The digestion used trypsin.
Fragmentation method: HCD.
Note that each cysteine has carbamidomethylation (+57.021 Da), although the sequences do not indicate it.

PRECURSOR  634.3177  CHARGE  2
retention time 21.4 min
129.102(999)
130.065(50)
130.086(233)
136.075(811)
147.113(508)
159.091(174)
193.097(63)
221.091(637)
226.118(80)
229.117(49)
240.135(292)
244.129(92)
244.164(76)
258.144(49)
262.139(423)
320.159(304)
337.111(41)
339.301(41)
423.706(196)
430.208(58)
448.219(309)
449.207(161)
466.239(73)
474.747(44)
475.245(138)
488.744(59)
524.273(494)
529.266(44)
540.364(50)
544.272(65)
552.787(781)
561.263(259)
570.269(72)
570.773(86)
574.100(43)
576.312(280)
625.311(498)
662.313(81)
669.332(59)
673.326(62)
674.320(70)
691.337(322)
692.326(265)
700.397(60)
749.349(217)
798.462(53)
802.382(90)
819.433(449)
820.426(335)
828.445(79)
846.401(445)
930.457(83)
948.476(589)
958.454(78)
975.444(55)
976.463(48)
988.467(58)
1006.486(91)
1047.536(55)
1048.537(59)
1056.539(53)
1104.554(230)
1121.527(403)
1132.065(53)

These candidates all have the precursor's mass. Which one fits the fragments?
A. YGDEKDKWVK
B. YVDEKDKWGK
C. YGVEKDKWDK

YGVEKDKWDK, labeled C. Counting the matched b and y ions gives 8 for A, 5 for B and 20 for C.

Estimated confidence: 99%
Labelled peaks: 129.102 [y1-H2O], 130.086 [y1-NH3], 136.075 [immonium Y], 147.113 [y1], 159.091 [immonium W], 193.097 [a2], 221.091 [b2], 229.117 [int(VE)], 240.135 [int(EK-H2O)], 244.129 [y2-H2O], 258.144 [int(EK)], 262.139 [y2], 320.159 [b3], 430.208 [y3-H2O], 448.219 [y3], 449.207 [b4], 474.747 [y7++], 524.273 [y8++], 544.272 [y9-NH3++], 552.787 [y9++], 561.263 [b9++], 576.312 [y4], 625.311 [prec-H2O++], 673.326 [y5-H2O], 674.320 [b6-H2O], 691.337 [y5], 692.326 [b6], 819.433 [y6], 820.426 [b7], 930.457 [y7-H2O], 948.476 [y7], 1006.486 [b8], 1047.536 [y8], 1048.537 [y8 isotope], 1104.554 [y9], 1121.527 [b9]